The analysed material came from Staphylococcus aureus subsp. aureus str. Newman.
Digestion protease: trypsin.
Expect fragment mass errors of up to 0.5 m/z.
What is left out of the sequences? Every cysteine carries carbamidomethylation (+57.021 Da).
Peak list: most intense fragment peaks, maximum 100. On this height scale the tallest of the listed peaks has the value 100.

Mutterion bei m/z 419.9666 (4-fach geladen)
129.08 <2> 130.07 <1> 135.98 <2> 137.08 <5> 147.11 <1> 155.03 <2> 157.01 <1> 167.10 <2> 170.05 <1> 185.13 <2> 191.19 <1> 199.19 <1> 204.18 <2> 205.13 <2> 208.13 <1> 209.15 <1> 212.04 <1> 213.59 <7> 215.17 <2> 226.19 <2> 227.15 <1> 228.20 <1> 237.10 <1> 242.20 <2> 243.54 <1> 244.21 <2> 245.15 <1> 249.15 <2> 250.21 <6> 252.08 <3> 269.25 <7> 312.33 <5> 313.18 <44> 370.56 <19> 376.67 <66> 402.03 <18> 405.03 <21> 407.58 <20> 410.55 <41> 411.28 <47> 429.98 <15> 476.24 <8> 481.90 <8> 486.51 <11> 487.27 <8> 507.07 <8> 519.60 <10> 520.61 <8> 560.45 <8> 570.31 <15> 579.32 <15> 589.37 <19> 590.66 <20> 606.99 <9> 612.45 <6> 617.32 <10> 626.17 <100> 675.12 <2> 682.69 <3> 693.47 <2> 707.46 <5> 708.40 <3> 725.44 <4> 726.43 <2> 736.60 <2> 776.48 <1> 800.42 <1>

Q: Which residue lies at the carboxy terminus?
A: Arginine (R)

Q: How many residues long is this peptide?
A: 14 residues long.

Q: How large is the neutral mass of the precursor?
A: Neutral mass: 1675.837 Da; formula: (m/z − 1.00728) × 4.

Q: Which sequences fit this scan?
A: NK(+8)GTEDFK(+8)EDAIQR(+10)
Probability: 99%
Not ruled out: none close

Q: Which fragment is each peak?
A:
b11(2+)	626.17
y2	313.18
b10(2+)	590.66
y9(2+)	570.31
b11-H2O(2+)	617.32
y3(2+)	213.59
y5	612.45
y1	185.13

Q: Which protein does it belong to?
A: Allophanate hydrolase subunit 2 (NWMN_0686, A0A0H3KF20), residues 197 to 210.

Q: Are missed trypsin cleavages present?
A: None.